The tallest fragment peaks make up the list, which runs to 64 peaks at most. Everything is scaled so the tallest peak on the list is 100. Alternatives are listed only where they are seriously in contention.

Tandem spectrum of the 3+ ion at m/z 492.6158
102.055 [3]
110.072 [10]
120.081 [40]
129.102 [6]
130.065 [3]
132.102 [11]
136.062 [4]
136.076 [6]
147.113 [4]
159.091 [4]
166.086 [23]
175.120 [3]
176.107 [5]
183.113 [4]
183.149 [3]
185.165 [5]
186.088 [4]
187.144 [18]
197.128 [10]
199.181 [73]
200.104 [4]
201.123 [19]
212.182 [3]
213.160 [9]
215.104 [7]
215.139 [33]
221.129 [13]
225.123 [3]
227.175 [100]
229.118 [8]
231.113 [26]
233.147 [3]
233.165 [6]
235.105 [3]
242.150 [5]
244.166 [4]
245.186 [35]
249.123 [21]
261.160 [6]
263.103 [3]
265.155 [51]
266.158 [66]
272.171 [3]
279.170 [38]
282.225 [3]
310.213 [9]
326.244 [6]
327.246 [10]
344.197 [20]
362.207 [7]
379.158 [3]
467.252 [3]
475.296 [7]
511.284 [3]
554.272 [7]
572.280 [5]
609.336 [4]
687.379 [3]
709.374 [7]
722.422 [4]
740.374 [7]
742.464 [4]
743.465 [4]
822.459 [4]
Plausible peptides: {"LDLLAQLGGHSVPR": 0.90}
Modifications: none
Theoretical neutral mass: 1474.8256 Da
Error: -0.0 ppm
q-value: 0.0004
Protein's organism: Saccharomyces cerevisiae
Residues whose order the peaks leave open: L1-D2, A5-Q6, G8-V12
Peak labels:
102.055 [3] [?]
110.072 [10] [immonium H]
120.081 [40] [?]
129.102 [6] [?]
130.065 [3] [?]
132.102 [11] [?]
136.062 [4] [?]
136.076 [6] [?]
147.113 [4] [?]
159.091 [4] [?]
166.086 [23] [?]
175.120 [3] [y1+]
176.107 [5] [?]
183.113 [4] [?]
183.149 [3] [?]
185.165 [5] [?]
186.088 [4] [?]
187.144 [18] [?]
197.128 [10] [?]
199.181 [73] [?]
200.104 [4] [?]
201.123 [19] [a2+]
212.182 [3] [?]
213.160 [9] [?]
215.104 [7] [?]
215.139 [33] [?]
221.129 [13] [y4-NH3++]
225.123 [3] [?]
227.175 [100] [?]
229.118 [8] [b2+]
231.113 [26] [?]
233.147 [3] [?]
233.165 [6] [?]
235.105 [3] [?]
242.150 [5] [?]
244.166 [4] [?]
245.186 [35] [?]
249.123 [21] [?]
261.160 [6] [?]
263.103 [3] [?]
265.155 [51] [?]
266.158 [66] [?]
272.171 [3] [y2+]
279.170 [38] [?]
282.225 [3] [?]
310.213 [9] [?]
326.244 [6] [?]
327.246 [10] [?]
344.197 [20] [?]
362.207 [7] [?]
379.158 [3] [?]
467.252 [3] [y9-NH3++]
475.296 [7] [?]
511.284 [3] [y10++]
554.272 [7] [?]
572.280 [5] [?]
609.336 [4] [?]
687.379 [3] [?]
709.374 [7] [y7+]
722.422 [4] [?]
740.374 [7] [?]
742.464 [4] [?]
743.465 [4] [?]
822.459 [4] [y8+]

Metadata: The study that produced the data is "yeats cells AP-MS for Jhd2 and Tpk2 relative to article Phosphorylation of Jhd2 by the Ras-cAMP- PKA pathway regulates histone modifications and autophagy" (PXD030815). The specimen is from Saccharomyces cerevisiae. Sample details: material: affinity-purified protein complexes from cell lysate; medium: YPD rich medium; time: grown to OD600 1.0; extract: anti-FLAG or IgG bead affinity purification, on-bead trypsin digest. Digestion of the proteins employed trypsin. The instrument in this experiment was Q Exactive HF; ions were fragmented by HCD.